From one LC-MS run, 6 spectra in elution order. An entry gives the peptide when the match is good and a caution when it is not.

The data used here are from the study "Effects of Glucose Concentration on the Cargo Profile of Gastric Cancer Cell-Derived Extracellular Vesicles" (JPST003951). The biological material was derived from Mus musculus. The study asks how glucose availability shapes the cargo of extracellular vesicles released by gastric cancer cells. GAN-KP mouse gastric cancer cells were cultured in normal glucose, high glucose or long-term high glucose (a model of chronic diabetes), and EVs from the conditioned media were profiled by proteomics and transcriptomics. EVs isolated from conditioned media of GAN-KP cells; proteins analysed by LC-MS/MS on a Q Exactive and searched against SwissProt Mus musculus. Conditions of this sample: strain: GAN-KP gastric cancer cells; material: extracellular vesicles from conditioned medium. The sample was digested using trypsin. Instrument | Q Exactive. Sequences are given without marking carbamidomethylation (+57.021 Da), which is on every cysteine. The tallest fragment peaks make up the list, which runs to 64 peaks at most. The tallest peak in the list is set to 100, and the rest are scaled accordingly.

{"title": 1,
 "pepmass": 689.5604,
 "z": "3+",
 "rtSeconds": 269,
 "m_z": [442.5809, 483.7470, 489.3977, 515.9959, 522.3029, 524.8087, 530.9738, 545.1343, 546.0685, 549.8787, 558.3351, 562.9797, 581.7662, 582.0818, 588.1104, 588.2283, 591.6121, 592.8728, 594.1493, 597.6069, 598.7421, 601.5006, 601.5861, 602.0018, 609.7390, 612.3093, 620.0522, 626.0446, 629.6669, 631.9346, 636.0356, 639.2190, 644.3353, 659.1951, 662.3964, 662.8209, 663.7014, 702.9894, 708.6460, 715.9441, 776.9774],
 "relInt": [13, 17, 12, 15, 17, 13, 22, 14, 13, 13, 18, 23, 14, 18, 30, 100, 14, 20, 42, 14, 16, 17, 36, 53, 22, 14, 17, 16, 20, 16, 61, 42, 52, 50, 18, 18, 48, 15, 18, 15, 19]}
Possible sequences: no reliable match

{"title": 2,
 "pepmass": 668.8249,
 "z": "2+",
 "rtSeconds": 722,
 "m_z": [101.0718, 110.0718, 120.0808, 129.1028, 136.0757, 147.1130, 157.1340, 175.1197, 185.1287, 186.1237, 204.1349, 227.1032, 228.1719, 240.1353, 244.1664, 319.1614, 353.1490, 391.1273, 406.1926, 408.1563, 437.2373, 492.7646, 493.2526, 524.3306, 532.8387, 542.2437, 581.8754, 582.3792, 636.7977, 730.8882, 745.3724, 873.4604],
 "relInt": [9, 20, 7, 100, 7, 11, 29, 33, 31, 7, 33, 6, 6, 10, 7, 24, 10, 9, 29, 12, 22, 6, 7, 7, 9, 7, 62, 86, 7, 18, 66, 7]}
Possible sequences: unknown

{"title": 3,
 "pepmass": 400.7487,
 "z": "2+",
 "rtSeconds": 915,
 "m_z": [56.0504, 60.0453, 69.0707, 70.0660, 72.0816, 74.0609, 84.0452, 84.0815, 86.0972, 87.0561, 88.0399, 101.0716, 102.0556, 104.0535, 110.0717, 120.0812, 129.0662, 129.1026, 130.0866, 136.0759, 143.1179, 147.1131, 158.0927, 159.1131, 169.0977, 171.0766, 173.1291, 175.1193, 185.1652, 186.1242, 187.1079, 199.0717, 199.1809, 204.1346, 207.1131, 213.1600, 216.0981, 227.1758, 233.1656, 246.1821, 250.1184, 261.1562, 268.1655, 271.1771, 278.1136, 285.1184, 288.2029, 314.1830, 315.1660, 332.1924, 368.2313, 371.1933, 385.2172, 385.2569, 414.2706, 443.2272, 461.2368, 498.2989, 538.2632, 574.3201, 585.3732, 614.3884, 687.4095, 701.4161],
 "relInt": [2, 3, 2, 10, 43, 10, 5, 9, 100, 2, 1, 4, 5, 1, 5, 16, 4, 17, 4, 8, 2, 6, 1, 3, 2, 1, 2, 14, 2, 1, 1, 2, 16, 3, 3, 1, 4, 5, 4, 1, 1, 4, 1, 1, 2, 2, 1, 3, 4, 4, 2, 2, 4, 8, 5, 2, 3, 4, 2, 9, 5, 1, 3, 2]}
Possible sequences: {"ILLEQGK": 0.95}
Calculated mass: 799.4804 Da
Explained intensity: 51%
Peaks accounted for:
* 86.0972 = immonium L/I
* 129.1026 = y1-H2O
* 199.1809 = a2
* 574.3201 = y5
* 84.0815 = immonium K-NH3
* 147.1131 = y1
* 227.1758 = b2
* 102.0556 = immonium E
* 84.0452 = immonium E-H2O
* 101.0716 = immonium Q
* 130.0866 = y1-NH3
* 332.1924 = y3
* 315.1660 = y3-NH3
* 204.1346 = y2
* 461.2368 = y4
* 314.1830 = y3-H2O
* 687.4095 = y6
* 443.2272 = y4-H2O
* 371.1933 = internal-LEQ
* 186.1242 = y2-H2O
* 187.1079 = y2-NH3

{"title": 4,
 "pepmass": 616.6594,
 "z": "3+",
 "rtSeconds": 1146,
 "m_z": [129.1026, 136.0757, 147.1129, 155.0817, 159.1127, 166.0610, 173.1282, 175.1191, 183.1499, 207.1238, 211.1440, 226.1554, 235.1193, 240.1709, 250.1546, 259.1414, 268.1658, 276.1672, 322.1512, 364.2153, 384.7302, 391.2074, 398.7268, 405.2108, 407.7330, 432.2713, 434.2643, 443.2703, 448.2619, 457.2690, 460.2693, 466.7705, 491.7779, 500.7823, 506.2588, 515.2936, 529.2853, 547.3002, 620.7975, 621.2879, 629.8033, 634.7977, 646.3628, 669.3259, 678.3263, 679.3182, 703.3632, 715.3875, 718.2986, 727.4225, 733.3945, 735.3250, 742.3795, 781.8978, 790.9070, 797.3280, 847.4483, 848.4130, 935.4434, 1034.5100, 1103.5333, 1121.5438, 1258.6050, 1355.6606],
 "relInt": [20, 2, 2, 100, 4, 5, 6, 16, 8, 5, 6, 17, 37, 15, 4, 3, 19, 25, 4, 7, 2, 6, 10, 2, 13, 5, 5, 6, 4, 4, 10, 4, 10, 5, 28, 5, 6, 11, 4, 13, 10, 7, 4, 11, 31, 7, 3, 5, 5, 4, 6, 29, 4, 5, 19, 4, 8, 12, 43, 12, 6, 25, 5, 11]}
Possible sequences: not identified

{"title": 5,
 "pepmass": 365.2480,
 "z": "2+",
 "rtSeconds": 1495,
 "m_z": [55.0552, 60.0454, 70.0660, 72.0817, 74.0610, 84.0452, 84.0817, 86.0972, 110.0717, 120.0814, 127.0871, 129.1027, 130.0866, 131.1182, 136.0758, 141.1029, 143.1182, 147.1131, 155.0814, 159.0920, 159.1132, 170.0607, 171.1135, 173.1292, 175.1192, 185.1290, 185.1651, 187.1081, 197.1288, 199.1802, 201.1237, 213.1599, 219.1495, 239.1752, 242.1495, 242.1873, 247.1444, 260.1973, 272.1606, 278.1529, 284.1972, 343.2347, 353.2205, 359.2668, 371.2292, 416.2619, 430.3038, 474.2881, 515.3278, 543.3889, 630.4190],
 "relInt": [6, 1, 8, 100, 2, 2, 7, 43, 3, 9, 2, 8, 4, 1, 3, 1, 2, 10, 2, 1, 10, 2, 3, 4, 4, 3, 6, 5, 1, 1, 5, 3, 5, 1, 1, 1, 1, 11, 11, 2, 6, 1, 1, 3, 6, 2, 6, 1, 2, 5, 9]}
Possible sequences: {"VSIAVIK": 0.95}
Calculated mass: 728.4796 Da
Explained intensity: 81%
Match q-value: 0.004
Protein match: Dual specificity mitogen-activated protein kinase kinase 1 (Map2k1, P31938)
Protein's organism: Mus musculus
Peaks accounted for:
* 72.0817 = immonium V
* 86.0972 = immonium L/I
* 260.1973 = y2
* 272.1606 = internal-SIA
* 159.1132 = a2
* 147.1131 = y1
* 630.4190 = y6
* 129.1027 = y1-H2O
* 84.0817 = immonium K-NH3
* 430.3038 = y4
* 185.1651 = internal-VI-CO
* 371.2292 = b4
* 284.1972 = internal-IAV
* 187.1081 = b2
* 201.1237 = internal-SI
* 543.3889 = y5
* 173.1292 = internal-SI-CO
* 130.0866 = y1-NH3
* 185.1290 = internal-IA
* 359.2668 = y3
* 213.1599 = internal-VI
* 171.1135 = internal-AV
* 143.1182 = internal-AV-CO
* 343.2347 = a4
* 242.1873 = y2-H2O
* 353.2205 = b4-H2O
* 60.0454 = immonium S

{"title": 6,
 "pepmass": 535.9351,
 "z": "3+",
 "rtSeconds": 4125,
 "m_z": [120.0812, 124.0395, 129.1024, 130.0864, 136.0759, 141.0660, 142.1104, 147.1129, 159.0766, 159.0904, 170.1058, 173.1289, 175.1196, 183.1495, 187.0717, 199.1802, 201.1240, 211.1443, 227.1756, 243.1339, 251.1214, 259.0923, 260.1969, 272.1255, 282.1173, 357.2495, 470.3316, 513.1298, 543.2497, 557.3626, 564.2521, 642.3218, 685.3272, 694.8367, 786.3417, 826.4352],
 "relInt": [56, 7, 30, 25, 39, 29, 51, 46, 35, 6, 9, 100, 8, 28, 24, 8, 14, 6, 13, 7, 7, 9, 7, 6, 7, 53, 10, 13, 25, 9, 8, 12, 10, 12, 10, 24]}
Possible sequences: unidentified